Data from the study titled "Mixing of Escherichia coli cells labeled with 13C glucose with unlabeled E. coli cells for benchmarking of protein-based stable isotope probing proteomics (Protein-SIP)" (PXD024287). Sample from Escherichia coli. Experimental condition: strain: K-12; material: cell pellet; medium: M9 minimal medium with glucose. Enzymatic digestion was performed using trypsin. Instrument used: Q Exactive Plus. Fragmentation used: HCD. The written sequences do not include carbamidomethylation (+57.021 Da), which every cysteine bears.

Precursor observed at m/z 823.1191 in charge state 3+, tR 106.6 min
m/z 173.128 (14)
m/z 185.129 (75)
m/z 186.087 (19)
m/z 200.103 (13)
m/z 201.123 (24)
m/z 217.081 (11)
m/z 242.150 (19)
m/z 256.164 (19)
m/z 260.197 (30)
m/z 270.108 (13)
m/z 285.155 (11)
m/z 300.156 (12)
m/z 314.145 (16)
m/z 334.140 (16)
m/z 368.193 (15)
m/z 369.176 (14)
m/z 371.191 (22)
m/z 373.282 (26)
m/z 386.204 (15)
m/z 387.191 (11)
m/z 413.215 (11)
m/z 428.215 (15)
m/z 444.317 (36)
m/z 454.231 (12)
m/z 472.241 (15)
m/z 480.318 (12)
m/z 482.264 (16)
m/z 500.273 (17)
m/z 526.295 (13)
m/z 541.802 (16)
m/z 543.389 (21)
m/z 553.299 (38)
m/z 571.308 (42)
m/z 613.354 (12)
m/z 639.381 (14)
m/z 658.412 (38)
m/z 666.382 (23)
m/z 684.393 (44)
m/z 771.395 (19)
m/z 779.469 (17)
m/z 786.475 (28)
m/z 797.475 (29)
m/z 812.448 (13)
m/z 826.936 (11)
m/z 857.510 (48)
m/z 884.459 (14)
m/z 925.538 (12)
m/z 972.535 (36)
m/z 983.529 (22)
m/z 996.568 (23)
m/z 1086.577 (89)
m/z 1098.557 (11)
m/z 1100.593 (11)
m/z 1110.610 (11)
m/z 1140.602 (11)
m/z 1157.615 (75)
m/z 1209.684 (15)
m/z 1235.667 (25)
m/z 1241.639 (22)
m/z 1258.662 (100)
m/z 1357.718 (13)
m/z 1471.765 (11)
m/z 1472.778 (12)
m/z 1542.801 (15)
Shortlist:
1. ALADTVLLQANVTANDAQDVALLK [secure]
Elemental formula: C107H183N29O37; Mass error: +1.0 ppm; Explained intensity: 80%; Source protein: Thiol:disulfide interchange protein DsbD (dsbD, P58162)
Identified fragments:
m/z 173.128 (14) "int TV-CO"
m/z 185.129 (75) "b2"
m/z 186.087 (19) "int AN"
m/z 200.103 (13) "int QA"
m/z 201.123 (24) "int TV"
m/z 217.081 (11) "int DT"
m/z 242.150 (19) "int LQ"
m/z 256.164 (19) "b3"
m/z 260.197 (30) "y2"
m/z 270.108 (13) "unknown"
m/z 285.155 (11) "int ANV"
m/z 300.156 (12) "int LAD"
m/z 314.145 (16) "int QAN"
m/z 334.140 (16) "unknown"
m/z 368.193 (15) "unknown"
m/z 369.176 (14) "unknown"
m/z 371.191 (22) "b4"
m/z 373.282 (26) "y3"
m/z 386.204 (15) "int ANVT"
m/z 387.191 (11) "unknown"
m/z 413.215 (11) "int QANV"
m/z 428.215 (15) "unknown"
m/z 444.317 (36) "y4"
m/z 454.231 (12) "b5-H2O"
m/z 472.241 (15) "b5"
m/z 480.318 (12) "unknown"
m/z 482.264 (16) "unknown"
m/z 500.273 (17) "unknown"
m/z 526.295 (13) "unknown"
m/z 541.802 (16) "unknown"
m/z 543.389 (21) "y5"
m/z 553.299 (38) "b6-H2O"
m/z 571.308 (42) "b6"
m/z 613.354 (12) "unknown"
m/z 639.381 (14) "unknown"
m/z 658.412 (38) "y6"
m/z 666.382 (23) "b7-H2O"
m/z 684.393 (44) "b7"
m/z 771.395 (19) "unknown"
m/z 779.469 (17) "b8-H2O"
m/z 786.475 (28) "y7"
m/z 797.475 (29) "b8"
m/z 812.448 (13) "unknown"
m/z 826.936 (11) "y16-H2O++"
m/z 857.510 (48) "y8"
m/z 884.459 (14) "unknown"
m/z 925.538 (12) "b9"
m/z 972.535 (36) "y9"
m/z 983.529 (22) "unknown"
m/z 996.568 (23) "b10"
m/z 1086.577 (89) "y10"
m/z 1098.557 (11) "unknown"
m/z 1100.593 (11) "unknown"
m/z 1110.610 (11) "b11"
m/z 1140.602 (11) "y11-NH3"
m/z 1157.615 (75) "y11"
m/z 1209.684 (15) "b12"
m/z 1235.667 (25) "unknown"
m/z 1241.639 (22) "y12-NH3"
m/z 1258.662 (100) "y12"
m/z 1357.718 (13) "y13"
m/z 1471.765 (11) "y14"
m/z 1472.778 (12) "y14 13C"
m/z 1542.801 (15) "y15"